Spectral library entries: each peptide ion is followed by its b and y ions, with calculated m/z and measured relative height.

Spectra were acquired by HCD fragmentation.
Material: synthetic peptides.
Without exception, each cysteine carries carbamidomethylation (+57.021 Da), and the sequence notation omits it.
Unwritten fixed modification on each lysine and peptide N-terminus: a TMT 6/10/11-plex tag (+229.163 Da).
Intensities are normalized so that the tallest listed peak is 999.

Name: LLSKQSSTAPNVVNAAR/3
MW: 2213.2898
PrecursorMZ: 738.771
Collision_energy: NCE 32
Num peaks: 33
175.119 260 y1
246.156 30 y2
317.193 30 y3
343.254 250 b1
420.738 90 y8^2+
431.236 50 y4
450.818 210 b4^2+
456.338 130 b2
514.847 240 b5^2+
530.305 70 y5
543.370 40 b3
558.363 290 b6^2+
601.879 250 b7^2+
629.373 40 y6
652.403 450 b8^2+
687.922 999 b9^2+
743.416 50 y7
793.469 280 b11^2+
836.471 40 y14^2+
840.469 519 y8
843.004 270 b12^2+
879.987 190 y15^2+
892.538 130 b13^2+
911.506 130 y9
936.529 270 y16^2+
949.559 80 b14^2+
985.078 70 b15^2+
1012.553 100 y10
1020.596 140 b16^2+
1099.585 90 y11
1186.617 90 y12
1314.676 30 y13
1374.836 30 b9

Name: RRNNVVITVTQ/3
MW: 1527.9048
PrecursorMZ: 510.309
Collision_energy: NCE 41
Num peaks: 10
147.076 974 y1
248.124 379 y2
385.733 303 b4^2+
435.267 468 b5^2+
484.801 999 b6^2+
541.343 582 b7^2+
542.372 51 b2
591.867 594 b8^2+
641.401 139 b9^2+
968.595 126 b6

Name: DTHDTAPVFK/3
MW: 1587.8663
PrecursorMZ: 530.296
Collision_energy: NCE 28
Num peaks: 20
292.156 50 b3^2+
345.197 40 b1
349.669 280 b4^2+
360.236 709 y4^2+
376.276 999 y1
395.755 70 y5^2+
400.193 589 b5^2+
435.711 589 b6^2+
446.245 130 b2
484.238 140 b7^2+
523.344 839 y2
533.772 60 b8^2+
583.304 70 b3
622.413 180 y3
698.331 90 b4
719.465 869 y4
790.502 60 y5
799.378 110 b5
870.415 380 b6
891.550 50 y6

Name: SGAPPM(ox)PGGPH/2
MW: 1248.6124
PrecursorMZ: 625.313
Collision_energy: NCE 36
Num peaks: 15
156.077 729 y1
253.130 529 y2
310.151 270 y3
317.202 80 b1
367.172 110 y4
374.224 130 b2
445.261 729 b3
464.225 999 y5
542.314 350 b4
639.366 50 b5
708.313 30 y7
786.402 330 b6
805.366 80 y8
940.476 40 b8
997.497 120 b9

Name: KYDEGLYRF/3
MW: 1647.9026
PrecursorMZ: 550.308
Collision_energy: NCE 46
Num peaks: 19
166.086 70 y1
294.218 100 b1^2+
322.187 80 y2
375.749 60 b2^2+
433.263 999 b3^2+
485.251 80 y3
497.784 480 b4^2+
526.295 899 b5^2+
582.837 130 b6^2+
587.428 60 b1
598.335 30 y4
655.356 300 y5
664.369 70 b7^2+
784.399 450 y6
865.518 80 b3
899.426 70 y7
994.561 50 b4
1051.582 70 b5
1062.489 90 y8

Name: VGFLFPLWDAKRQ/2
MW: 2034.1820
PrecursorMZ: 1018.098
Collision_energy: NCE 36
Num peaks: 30
303.178 50 y2
329.239 529 b1
386.260 390 b2
533.328 969 b3
573.335 10 y7^2+
621.861 120 y8^2+
646.413 939 b4
660.435 50 y3
695.396 90 y9^2+
731.473 999 y4
751.938 20 y10^2+
793.481 689 b5
825.472 30 y11^2+
846.500 110 y5
853.983 50 y12^2+
867.013 30 b11^2+
890.534 30 b6
945.064 180 b12^2+
1003.618 80 b7
1032.579 100 y6
1145.663 40 y7
1189.697 20 b8
1242.716 649 y8
1304.724 180 b9
1375.761 10 b10
1389.784 250 y9
1502.868 100 y10
1649.937 40 y11
1706.958 140 y12
1733.019 20 b11

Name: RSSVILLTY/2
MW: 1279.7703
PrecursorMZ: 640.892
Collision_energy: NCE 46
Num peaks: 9
182.081 490 y1
283.129 230 y2
330.206 390 b4^2+
386.748 569 b5^2+
443.290 280 b6^2+
560.335 230 b3
659.404 999 b4
772.488 959 b5
885.572 380 b6

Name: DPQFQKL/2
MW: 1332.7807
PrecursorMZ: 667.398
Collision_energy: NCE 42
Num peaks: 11
345.197 999 b1
442.250 50 b2
489.360 190 y2
570.308 130 b3
601.850 30 b6^2+
617.418 120 y3
717.377 70 b4
764.487 130 y4
845.435 50 b5
892.545 30 y5
989.598 250 y6

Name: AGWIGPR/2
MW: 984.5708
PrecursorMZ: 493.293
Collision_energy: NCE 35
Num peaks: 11
175.119 230 y1
272.172 90 y2
301.207 160 b1
329.193 140 y3
358.229 260 b2
442.277 80 y4
544.308 999 b3
628.357 40 y5
657.392 400 b4
685.378 220 y6
714.414 500 b5

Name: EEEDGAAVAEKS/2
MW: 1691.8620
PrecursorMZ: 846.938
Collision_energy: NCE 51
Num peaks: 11
359.213 999 b1
463.308 200 y2
488.255 529 b2
592.350 80 y3
617.298 310 b3
663.387 80 y4
732.325 829 b4
789.346 669 b5
860.383 490 b6
931.421 250 b7
1030.489 40 b8

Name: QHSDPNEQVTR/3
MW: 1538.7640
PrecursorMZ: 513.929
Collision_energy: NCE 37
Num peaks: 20
175.119 180 y1
248.147 350 b2^2+
276.167 120 y2
291.664 250 b3^2+
349.177 999 b4^2+
358.229 400 b1
375.235 180 y3
397.703 50 b5^2+
422.220 190 y7^2+
454.725 60 b6^2+
495.288 200 b2
503.294 200 y4
519.246 60 b7^2+
582.320 110 b3
632.336 280 y5
697.347 470 b4
746.379 280 y6
843.432 699 y7
958.459 40 y8
1037.485 50 b7

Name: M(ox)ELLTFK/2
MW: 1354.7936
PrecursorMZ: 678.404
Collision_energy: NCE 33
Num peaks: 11
376.276 400 y1
377.206 240 b1
506.248 310 b2
523.344 390 y2
619.332 270 b3
624.392 999 y3
732.416 210 b4
737.476 440 y4
833.464 100 b5
850.560 290 y5
979.603 260 y6